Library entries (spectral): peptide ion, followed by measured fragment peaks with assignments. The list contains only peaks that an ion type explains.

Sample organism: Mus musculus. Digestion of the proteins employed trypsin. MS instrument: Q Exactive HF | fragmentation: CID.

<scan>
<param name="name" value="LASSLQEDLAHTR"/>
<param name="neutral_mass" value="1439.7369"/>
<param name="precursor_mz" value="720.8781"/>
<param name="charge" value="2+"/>
<mz_values>341.181 413.228 472.279 484.263 485.245 541.786 576.298 585.297 597.353 664.339 711.875 712.373 841.417 969.477 1082.569 1169.595 1256.619</mz_values>
<intensity_values>47 21 14 29 7 21 8 14 30 19 16 100 91 74 18 14 57</intensity_values>
<assignment>"b4-H2O" "y3" "b5" "y4" "y8++" "y9++" "y10-H2O++" "y10++" "y5" "y12++" "precursor-H2O++" "y6" "y7" "y8" "y9" "y10" "y11"</assignment>
</scan>
Estimated probability: 0.99

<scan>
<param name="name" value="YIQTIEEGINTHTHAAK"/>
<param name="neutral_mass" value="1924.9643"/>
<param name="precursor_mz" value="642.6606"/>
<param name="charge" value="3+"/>
<mz_values>249.160 405.206 426.243 506.262 525.279 527.292 654.322 654.820 664.355 710.863 761.382 761.886 765.400 816.912 879.448 1049.554 1178.589 1631.803 1649.832 1708.808 1925.973</mz_values>
<intensity_values>18 9 16 11 13 12 20 23 7 22 13 20 7 38 34 8 15 100 65 12 61</intensity_values>
<assignment>"a2" "b3" "y4" "b4" "y10++" "y5" "y12++" "y12++ iso1" "y6" "y13++" "y14++" "y14++ iso1" "y7" "y15-NH3++" "y8" "y10" "y11" "y15-H2O" "y15" "b15" "precursor"</assignment>
</scan>
Estimated probability: 0.99

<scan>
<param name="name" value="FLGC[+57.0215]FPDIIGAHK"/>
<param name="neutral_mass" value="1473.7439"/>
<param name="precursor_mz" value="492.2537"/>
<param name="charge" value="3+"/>
<mz_values>233.164 284.173 326.174 331.144 355.209 412.228 416.738 499.276 499.780 525.322 625.279 638.397 753.430 832.472 837.364 850.478 997.549</mz_values>
<intensity_values>29 23 9 16 19 35 13 9 11 48 16 40 61 10 9 100 18</intensity_values>
<assignment>"a2" "y2" "PDI internal" "LGC[+57.0215] internal" "y3" "y4" "y8-H2O++" "y9++" "y9++ iso1" "y5" "b5" "y6" "y7" "y8-H2O" "b7" "y8" "y9"</assignment>
</scan>
Estimated probability: 0.99